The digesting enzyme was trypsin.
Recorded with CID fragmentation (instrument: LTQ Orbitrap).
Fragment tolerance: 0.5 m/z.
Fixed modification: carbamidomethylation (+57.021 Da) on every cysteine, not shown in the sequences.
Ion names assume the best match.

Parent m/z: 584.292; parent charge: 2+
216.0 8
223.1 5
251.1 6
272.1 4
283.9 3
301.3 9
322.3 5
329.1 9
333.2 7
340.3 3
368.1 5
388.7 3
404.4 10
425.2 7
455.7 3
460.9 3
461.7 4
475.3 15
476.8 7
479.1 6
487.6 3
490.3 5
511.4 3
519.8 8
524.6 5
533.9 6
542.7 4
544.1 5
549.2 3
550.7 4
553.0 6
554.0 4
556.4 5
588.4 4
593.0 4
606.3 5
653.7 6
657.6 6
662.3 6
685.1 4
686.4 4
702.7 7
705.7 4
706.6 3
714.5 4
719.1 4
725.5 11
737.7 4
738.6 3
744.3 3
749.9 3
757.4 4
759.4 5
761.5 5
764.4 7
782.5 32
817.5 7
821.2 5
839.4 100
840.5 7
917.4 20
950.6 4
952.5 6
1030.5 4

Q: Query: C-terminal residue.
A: Residue: arginine (R).

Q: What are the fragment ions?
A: 216.0 is b3, 301.3 is a4, 329.1 is b4, 333.2 is y3, 368.1 is b5-H2O, 404.4 is y4, 425.2 is b6-H2O, 475.3 is y5, 588.4 is b7-H2O, 606.3 is b7, 725.5 is y7, 782.5 is y8, 817.5 is b10-H2O, 839.4 is y9, 840.5 is y9+i, 952.5 is y10

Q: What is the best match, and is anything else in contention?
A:
#1 TGGIGGYSAAGTR: 99%

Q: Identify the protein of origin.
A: Rabphilin-3A (RPH3A, Q06846), residues 341 to 353.